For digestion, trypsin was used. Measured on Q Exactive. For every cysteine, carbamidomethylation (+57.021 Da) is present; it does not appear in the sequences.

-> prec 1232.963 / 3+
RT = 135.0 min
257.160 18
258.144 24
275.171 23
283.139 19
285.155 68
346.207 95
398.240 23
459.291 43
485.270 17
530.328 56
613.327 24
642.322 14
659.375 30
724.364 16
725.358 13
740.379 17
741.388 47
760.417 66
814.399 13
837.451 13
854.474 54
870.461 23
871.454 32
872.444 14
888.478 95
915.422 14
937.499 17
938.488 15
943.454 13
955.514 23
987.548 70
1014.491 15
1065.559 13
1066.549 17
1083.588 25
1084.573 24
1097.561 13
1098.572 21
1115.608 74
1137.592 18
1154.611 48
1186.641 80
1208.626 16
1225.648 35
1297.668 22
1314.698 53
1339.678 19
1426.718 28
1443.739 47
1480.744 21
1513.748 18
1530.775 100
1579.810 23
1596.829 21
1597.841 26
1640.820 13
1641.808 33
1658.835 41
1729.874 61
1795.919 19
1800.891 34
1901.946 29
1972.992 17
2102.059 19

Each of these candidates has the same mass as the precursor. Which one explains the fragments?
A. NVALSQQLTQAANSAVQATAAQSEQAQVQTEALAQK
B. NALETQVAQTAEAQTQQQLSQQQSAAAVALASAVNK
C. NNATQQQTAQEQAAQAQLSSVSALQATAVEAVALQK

NVALSQQLTQAANSAVQATAAQSEQAQVQTEALAQK, listed as A. b and y ions with a match: 32 for A, 0 for B and 2 for C.

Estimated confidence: secure
Assignments: 257.160 is a3; 258.144 is y2-NH3; 275.171 is y2; 285.155 is b3; 346.207 is y3; 398.240 is b4; 459.291 is y4; 485.270 is b5; 530.328 is y5; 613.327 is b6; 659.375 is y6; 724.364 is b7-NH3; 741.388 is b7; 760.417 is y7; 837.451 is b8-NH3; 854.474 is b8; 870.461 is y8-H2O; 871.454 is y8-NH3; 888.478 is y8; 937.499 is b9-H2O; 938.488 is b9-NH3; 955.514 is b9; 987.548 is y9; 1065.559 is b10-H2O; 1066.549 is b10-NH3; 1083.588 is b10; 1098.572 is y10-NH3; 1115.608 is y10; 1137.592 is b11-NH3; 1154.611 is b11; 1186.641 is y11; 1208.626 is b12-NH3; 1225.648 is b12; 1297.668 is y12-NH3; 1314.698 is y12; 1339.678 is b13; 1426.718 is b14; 1443.739 is y13; 1480.744 is b15-NH3; 1513.748 is y14-NH3; 1530.775 is y14; 1579.810 is b16-NH3; 1596.829 is b16; 1597.841 is b16 M+1; 1640.820 is y15-H2O; 1641.808 is y15-NH3; 1658.835 is y15; 1729.874 is y16; 1795.919 is b18; 1800.891 is y17; 1901.946 is y18; 1972.992 is y19